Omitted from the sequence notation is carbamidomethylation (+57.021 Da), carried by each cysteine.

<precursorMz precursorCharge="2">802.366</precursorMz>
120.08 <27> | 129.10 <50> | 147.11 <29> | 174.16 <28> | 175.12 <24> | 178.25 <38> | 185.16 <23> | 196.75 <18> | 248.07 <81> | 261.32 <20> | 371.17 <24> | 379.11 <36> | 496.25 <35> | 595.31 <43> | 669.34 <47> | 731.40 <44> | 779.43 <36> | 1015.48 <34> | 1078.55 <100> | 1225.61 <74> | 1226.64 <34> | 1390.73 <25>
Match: SCMFGNQAIVDSFK
Confidence in the match: 0.99
PTMs: only the fixed ones
Bonds covered: 7 of 13
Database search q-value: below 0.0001
Taxon: Caenorhabditis elegans
Peak identities: [(1078.55, "y10"), (248.07, "b2"), (1225.61, "y11"), (129.10, "y1-H2O"), (595.31, "y5"), (379.11, "b3"), (779.43, "y7"), (496.25, "y4"), (147.11, "y1"), (120.08, "imm. F")]

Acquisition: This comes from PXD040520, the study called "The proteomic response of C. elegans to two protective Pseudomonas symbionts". The sample material stems from Caenorhabditis elegans. Conditions of this sample: material: whole body; genotype: wild type; treatment: Escherichia coli OP50 (control); time: 12 h post L4 (young adult); medium: peptone-free medium plates. Enzyme: trypsin. Acquisition details: instrument Orbitrap Fusion Lumos, fragmentation HCD.